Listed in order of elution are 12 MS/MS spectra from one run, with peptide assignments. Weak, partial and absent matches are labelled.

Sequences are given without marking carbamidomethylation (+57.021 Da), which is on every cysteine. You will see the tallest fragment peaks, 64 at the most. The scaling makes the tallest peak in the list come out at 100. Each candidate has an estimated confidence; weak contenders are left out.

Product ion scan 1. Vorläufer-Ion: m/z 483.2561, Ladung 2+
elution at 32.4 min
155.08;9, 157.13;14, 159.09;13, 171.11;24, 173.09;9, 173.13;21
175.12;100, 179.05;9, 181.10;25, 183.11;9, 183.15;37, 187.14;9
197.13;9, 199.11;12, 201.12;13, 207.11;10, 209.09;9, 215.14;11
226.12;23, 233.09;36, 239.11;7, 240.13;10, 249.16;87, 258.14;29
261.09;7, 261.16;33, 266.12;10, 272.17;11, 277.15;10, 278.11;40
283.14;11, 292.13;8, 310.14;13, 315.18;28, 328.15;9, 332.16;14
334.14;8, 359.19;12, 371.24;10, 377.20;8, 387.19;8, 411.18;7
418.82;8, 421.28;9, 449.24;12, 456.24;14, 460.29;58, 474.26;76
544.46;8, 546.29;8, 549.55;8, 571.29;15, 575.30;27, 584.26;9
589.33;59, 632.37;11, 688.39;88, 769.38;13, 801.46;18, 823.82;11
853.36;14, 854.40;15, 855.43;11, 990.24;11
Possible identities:
1. YNVEITAR (65%)
Ion assignments: y1 = 175.12, y4 = 460.29, y5 = 589.33, y6 = 688.39, b2 = 278.11, b2-17 = 261.09, precursor-18^2 = 474.26, internal-NVEI = 456.24

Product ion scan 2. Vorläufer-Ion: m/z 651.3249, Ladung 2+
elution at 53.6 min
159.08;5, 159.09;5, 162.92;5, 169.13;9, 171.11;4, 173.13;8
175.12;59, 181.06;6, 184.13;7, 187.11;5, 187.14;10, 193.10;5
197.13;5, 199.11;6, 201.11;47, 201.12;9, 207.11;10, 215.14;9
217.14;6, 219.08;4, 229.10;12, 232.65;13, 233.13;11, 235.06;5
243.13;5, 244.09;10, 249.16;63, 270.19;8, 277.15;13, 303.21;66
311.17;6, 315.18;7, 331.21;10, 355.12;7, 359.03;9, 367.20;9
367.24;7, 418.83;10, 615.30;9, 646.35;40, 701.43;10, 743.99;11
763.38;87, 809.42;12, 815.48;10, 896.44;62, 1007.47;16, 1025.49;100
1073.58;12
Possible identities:
1. YLESYSVEGVR (85%)
Elemental formula: C58H88N14O20
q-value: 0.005
Ion assignments: y1 = 175.12, y3 = 331.21, y6 = 646.35, y7 = 809.42, y8 = 896.44, y9 = 1025.49, b2 = 277.15, y9-18 = 1007.47, a2 = 249.16, internal-SV = 187.11, internal-LE-28 = 215.14, internal-LE = 243.13

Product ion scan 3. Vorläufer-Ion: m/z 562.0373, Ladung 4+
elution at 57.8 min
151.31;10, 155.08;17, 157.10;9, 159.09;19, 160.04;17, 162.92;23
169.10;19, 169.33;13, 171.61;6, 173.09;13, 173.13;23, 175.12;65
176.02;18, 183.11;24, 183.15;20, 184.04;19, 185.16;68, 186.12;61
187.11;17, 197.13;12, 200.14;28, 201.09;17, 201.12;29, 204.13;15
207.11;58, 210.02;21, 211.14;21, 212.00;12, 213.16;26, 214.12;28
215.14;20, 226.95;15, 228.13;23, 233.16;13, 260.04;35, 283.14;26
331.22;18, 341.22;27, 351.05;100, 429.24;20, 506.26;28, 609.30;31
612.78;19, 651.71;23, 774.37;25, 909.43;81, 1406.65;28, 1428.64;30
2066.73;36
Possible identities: unidentified

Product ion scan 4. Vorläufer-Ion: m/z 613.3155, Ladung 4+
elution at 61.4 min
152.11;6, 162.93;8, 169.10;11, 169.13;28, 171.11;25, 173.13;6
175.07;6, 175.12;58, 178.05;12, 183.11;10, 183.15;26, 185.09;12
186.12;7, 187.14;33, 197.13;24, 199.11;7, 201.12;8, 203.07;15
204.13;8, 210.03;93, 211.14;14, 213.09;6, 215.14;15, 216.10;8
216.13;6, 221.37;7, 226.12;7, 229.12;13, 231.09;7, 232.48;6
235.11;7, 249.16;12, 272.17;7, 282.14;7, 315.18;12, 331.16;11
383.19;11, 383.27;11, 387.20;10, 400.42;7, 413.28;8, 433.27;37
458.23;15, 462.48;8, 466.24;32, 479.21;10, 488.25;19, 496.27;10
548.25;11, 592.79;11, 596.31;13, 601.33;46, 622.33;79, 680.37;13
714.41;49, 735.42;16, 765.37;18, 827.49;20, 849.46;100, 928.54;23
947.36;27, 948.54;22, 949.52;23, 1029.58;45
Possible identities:
1. LTADFREDQNPSKVNLGVGAYR (90%)
Elemental formula: C106H168N32O35
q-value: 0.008
Ion assignments: y1 = 175.12, y4 = 466.24, y6 = 622.33, y7 = 735.42, y8 = 849.46, y9 = 948.54, b2 = 215.14, b2-18 = 197.13, b4-18 = 383.19, a2 = 187.14, internal-DFRE = 548.25

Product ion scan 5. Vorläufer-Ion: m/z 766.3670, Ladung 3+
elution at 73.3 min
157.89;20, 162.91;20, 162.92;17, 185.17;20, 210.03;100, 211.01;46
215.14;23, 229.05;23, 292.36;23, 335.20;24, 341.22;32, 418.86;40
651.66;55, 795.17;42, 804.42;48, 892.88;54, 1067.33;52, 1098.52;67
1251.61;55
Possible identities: unidentified

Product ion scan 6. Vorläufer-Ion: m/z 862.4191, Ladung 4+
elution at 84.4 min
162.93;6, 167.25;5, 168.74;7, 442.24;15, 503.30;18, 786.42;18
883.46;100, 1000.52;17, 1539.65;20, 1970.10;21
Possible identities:
1. LLPPTGDELPARDFDPGQDTYQHPPADGTGLR (60%)
Ion assignments: y5 = 503.30, y8 = 786.42, y9 = 883.46, y9^2 = 442.24

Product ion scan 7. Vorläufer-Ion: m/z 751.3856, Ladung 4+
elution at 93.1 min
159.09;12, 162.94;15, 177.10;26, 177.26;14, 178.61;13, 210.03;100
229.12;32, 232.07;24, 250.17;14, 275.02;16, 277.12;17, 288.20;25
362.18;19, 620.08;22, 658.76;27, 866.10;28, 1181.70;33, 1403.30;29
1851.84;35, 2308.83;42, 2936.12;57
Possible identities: unknown

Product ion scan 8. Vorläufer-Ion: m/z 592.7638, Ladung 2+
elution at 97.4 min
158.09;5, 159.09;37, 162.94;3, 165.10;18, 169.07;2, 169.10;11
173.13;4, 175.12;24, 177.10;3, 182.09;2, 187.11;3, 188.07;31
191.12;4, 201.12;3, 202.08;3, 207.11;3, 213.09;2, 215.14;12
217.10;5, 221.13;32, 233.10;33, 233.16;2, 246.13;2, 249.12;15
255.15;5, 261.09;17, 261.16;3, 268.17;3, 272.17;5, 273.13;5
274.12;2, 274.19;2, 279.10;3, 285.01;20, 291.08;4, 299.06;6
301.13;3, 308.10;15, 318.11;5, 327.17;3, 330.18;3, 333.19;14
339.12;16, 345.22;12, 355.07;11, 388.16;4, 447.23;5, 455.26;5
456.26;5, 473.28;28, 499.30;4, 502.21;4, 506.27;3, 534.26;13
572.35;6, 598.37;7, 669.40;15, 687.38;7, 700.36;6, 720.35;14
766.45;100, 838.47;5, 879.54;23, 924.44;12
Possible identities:
1. MEGFWSNWK (90%)
Elemental formula: C56H73N13O14S
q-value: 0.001
Ion assignments: y2 = 333.19, y3 = 447.23, y4 = 534.26, y5 = 720.35, y7 = 924.44, b2 = 261.09, b3 = 318.11, a2 = 233.10, internal-WSN = 388.16, imm(W) = 159.09

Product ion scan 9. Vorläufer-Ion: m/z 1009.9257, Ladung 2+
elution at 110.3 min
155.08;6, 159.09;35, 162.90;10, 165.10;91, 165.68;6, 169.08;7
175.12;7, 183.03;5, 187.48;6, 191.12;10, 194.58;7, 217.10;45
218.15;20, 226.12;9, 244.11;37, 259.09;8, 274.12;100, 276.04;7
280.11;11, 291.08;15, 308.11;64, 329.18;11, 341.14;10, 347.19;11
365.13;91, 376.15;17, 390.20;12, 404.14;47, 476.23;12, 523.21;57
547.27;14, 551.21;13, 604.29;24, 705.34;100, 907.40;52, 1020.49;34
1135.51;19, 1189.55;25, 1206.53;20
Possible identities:
1. FCGWFDADLSDTGAEEAK (90%)
2. FCGWFDADLSDTGEAEAK (5%)
Elemental formula: C88H123N21O32S
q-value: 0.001
Ion assignments under the best match: y2 = 218.15, y3 = 347.19, y4 = 476.23, y5 = 547.27, y6 = 604.29, y7 = 705.34, y9 = 907.40, y10 = 1020.49, y11 = 1135.51, b2 = 308.11, b3 = 365.13, b4 = 551.21, y3-18 = 329.18, a2 = 280.11, a4 = 523.21, internal-GW = 244.11, internal-EE = 259.09, internal-CGW = 404.14, imm(W) = 159.09

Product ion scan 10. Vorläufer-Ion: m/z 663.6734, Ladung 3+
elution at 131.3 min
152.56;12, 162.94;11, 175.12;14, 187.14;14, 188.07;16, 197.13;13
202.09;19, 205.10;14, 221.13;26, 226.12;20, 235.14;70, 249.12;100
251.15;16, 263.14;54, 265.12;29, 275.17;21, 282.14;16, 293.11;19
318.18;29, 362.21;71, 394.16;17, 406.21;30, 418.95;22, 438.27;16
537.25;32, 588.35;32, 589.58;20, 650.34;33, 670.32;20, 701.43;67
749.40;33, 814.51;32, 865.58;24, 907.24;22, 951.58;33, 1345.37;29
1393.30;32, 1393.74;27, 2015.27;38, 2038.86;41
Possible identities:
1. YETLCEELHLITQAIR (90%)
Elemental formula: C87H141N23O28S
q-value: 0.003
Ion assignments: y1 = 175.12, y5 = 588.35, y6 = 701.43, y7 = 814.51, y8 = 951.58, b2 = 293.11, b3 = 394.16, a2 = 265.12

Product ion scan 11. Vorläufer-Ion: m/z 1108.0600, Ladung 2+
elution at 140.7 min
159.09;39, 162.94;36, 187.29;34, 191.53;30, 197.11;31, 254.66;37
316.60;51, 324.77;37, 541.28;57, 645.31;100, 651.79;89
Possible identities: unidentified

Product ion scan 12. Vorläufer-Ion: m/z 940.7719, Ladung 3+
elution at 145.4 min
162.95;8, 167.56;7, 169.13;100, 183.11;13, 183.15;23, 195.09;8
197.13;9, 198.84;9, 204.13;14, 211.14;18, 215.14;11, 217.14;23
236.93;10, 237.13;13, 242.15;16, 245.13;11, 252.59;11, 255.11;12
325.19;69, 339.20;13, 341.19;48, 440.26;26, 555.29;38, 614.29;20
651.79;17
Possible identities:
1. LMSANSSDLPLNIECFMNDIDVHGK (60%)
Ion assignments: y2 = 204.13, y3 = 341.19, y4 = 440.26, y5 = 555.29, b2 = 245.13, a2 = 217.14, internal-PLN = 325.19

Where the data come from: Recorded for this sample: organism: Carassius carassius. Enzymatic digestion was performed using trypsin. Measured on Q Exactive.